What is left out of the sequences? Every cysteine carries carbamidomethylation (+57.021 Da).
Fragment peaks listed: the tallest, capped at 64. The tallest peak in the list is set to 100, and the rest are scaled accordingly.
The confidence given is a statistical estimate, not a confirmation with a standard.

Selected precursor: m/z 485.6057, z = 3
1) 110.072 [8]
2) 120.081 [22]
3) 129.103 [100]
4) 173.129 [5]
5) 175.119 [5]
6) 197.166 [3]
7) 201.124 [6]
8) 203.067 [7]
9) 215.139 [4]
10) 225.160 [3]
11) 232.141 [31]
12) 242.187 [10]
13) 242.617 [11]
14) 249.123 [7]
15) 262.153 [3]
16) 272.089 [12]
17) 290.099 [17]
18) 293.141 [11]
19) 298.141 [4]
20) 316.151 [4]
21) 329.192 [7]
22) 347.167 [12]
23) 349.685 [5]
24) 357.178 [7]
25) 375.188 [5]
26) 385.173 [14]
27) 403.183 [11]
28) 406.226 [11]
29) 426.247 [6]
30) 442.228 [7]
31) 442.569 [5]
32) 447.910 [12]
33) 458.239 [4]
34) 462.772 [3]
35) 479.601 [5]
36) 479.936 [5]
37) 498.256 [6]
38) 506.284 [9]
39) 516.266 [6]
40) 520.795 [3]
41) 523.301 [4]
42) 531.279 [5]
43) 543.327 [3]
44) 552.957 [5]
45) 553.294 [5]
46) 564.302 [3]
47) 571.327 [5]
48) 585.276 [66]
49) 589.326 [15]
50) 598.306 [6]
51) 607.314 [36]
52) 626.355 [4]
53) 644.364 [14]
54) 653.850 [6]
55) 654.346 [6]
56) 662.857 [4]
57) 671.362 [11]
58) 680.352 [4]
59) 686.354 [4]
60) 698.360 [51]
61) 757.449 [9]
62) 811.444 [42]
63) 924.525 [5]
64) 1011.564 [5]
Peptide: IKSDSILLTHDGR, 0.99
Modifications: none
Chemical formula: C62H107N19O21
Error: +4.4 ppm
Explained intensity: 64%
Bonds covered: 11 of 12
Protein's organism: Homo sapiens
Precursor neutral mass: 1453.795 Da
Residues the ladder does not order: S3-D4
Fragment ions:
| m/z | ion |
|---|---|
| 175.119 | y1 +R |
| 232.141 | y2 +G |
| 347.167 | y3 +D |
| 242.617 | y4++ +H |
| 585.276 | y5 +T |
| 293.141 | y5++ |
| 698.360 | y6 +L |
| 349.685 | y6++ |
| 811.444 | y7 +L |
| 406.226 | y7++ |
| 924.525 | y8 +I |
| 462.772 | y8++ |
| 1011.564 | y9 +S |
| 506.284 | y9++ |
| 607.314 | y11++ +SD |
| 671.362 | y12++ +K |
| 447.910 | y12+++ |
| 242.187 | b2 +IK |
| 531.279 | b5 +SDS |
| 644.364 | b6 +I |
| 757.449 | b7 +L |
| 680.352 | y6-H2O |
| 598.306 | y11-H2O++ |
| 225.160 | b2-NH3 |
| 626.355 | b6-H2O |
| 479.601 | prec-H2O+++ |
| 173.129 | SI-CO internal |
| 201.124 | SI internal |
| 203.067 | SD internal |
| 215.139 | LT internal |
| 272.089 | SDS-H2O internal |
| 290.099 | SDS internal |
| 298.141 | DSI-H2O internal |
| 316.151 | DSI internal |
| 403.183 | SDSI internal |
| 110.072 | imm. H |
| 479.936 | prec-H2O+++ 13C |

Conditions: Biological source: Homo sapiens. Peptide fragmentation: HCD.